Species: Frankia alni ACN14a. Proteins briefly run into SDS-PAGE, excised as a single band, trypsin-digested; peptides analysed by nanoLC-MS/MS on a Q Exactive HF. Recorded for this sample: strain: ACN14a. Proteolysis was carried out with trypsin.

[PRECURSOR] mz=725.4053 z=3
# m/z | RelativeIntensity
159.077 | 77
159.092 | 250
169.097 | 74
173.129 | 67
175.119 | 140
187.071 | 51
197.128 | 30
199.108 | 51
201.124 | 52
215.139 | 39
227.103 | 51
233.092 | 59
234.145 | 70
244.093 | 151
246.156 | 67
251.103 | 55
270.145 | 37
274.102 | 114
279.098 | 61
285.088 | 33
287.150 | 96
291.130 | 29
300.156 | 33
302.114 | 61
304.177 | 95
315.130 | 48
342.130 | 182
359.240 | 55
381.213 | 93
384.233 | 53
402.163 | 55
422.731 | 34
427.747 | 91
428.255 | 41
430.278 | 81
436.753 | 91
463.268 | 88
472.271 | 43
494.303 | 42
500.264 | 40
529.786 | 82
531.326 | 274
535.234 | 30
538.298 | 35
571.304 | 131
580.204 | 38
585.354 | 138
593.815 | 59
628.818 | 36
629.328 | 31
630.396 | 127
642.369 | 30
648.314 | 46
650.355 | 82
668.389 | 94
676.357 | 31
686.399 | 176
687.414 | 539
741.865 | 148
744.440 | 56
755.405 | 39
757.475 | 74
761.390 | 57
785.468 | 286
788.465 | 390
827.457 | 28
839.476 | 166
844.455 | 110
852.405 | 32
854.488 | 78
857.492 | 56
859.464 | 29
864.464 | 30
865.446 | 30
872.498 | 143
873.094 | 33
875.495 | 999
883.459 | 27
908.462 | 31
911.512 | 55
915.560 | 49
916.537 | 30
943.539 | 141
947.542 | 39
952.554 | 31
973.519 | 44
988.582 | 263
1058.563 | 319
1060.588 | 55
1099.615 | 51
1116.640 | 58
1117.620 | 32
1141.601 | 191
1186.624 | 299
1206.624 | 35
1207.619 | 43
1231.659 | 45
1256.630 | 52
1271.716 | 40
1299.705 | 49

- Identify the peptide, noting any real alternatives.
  {"FRPALTVSADQLSTGVTALAR": 0.99}

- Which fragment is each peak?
  159.077 SA internal, 169.097 PA internal, 173.129 TV-CO internal, 175.119 y1, 187.071 AD internal, 197.128 LT-H2O internal, 201.124 TV internal, 215.139 LT internal, 244.093 DQ internal, 246.156 y2, 274.102 SAD internal, 287.150 b2-NH3, 304.177 b2, 315.130 ADQ internal, 359.240 y3, 384.233 b7-H2O++, 402.163 SADQ internal, 427.747 b8-H2O++, 430.278 y4, 436.753 b8++, 463.268 b9-H2O++, 472.271 b4, 529.786 b10++, 531.326 y5, 585.354 b5, 593.815 b11++, 630.396 y6, 650.355 b12++, 668.389 b6-H2O, 686.399 b6, 687.414 y7, 757.475 a7, 785.468 b7, 788.465 y8, 854.488 b8-H2O, 857.492 y9-H2O, 872.498 b8, 875.495 y9, 943.539 b9, 988.582 y10, 1058.563 b10, 1099.615 y11-NH3, 1116.640 y11, 1186.624 b11, 1231.659 y12, 1271.716 a12, 1299.705 b12
Probably co-isolated: YDWDNPEDPANDHLIFSK (3+), giving 234.145 y2, 279.098 b2, 381.213 y3, 580.204 b4, 744.440 y6, 859.464 y7, 1141.601 y10, 1256.630 y11